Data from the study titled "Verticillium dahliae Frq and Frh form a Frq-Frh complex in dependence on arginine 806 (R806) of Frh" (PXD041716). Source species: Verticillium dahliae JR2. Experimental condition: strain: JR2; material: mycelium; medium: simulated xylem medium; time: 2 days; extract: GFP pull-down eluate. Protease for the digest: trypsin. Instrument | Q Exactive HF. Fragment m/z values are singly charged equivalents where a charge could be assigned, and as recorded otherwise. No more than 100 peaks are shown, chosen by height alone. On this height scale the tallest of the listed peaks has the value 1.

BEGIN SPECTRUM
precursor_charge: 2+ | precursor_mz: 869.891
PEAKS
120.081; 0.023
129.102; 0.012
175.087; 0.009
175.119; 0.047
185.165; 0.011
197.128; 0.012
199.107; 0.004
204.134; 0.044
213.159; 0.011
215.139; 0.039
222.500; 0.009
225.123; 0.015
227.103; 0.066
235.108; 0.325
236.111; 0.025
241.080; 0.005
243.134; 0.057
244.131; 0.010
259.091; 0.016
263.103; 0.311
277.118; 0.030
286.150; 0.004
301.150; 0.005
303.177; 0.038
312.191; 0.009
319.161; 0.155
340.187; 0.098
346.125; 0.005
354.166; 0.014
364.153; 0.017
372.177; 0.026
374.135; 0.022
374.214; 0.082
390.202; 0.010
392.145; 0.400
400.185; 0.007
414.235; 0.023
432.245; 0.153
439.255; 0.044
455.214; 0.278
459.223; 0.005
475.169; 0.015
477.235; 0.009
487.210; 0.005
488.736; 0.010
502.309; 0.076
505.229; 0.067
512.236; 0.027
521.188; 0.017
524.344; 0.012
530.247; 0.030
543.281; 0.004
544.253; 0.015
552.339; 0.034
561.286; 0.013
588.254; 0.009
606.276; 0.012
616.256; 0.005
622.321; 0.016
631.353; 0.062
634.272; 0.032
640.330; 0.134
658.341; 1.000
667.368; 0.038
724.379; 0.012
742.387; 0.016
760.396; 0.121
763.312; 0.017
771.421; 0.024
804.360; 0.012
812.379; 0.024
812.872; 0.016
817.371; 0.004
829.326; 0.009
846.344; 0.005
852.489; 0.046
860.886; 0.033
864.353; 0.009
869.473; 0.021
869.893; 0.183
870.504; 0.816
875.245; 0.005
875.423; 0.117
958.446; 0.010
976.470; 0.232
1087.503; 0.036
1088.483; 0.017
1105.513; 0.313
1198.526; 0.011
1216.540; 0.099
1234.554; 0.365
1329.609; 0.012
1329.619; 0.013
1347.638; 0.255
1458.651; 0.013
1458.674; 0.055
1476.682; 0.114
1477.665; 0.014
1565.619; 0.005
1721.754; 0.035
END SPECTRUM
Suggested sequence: DFELEETDEEKAQR [0.99]
Elemental formula: C72H111N19O31 | Share of listed intensity explained: 53% | Bonds covered: 13 of 13 | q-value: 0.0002
Fragment ions: 120.081: imm(F) | 175.119: y1 | 215.139: internal EL-CO | 225.123: internal EL-H2O | 235.108: a2 | 236.111: a2 M+1 | 241.080: internal EE-H2O | 243.134: internal EL | 259.091: internal EE | 263.103: b2 | 277.118: internal FE | 286.150: y2-NH3 | 303.177: y2 | 346.125: internal ETD | 354.166: internal ELE-H2O | 364.153: a3 | 372.177: internal ELE | 374.135: b3-H2O | 374.214: y3 | 390.202: internal FEL | 392.145: b3 | 475.169: internal EETD | 477.235: a4 | 488.736: y8++ | 502.309: y4 | 505.229: b4 | 544.253: y9-H2O++ | 606.276: a5 | 616.256: b5-H2O | 631.353: y5 | 634.272: b5 | 742.387: y6-H2O | 760.396: y6 | 763.312: b6 | 812.379: y13++ | 846.344: b7-H2O | 860.886: prec-H2O++ | 869.893: prec++ | 875.423: y7 | 976.470: y8 | 1087.503: y9-H2O | 1088.483: y9-NH3 | 1105.513: y9 | 1216.540: y10-H2O | 1234.554: y10 | 1329.619: y11-H2O | 1347.638: y11 | 1458.674: y12-H2O | 1476.682: y12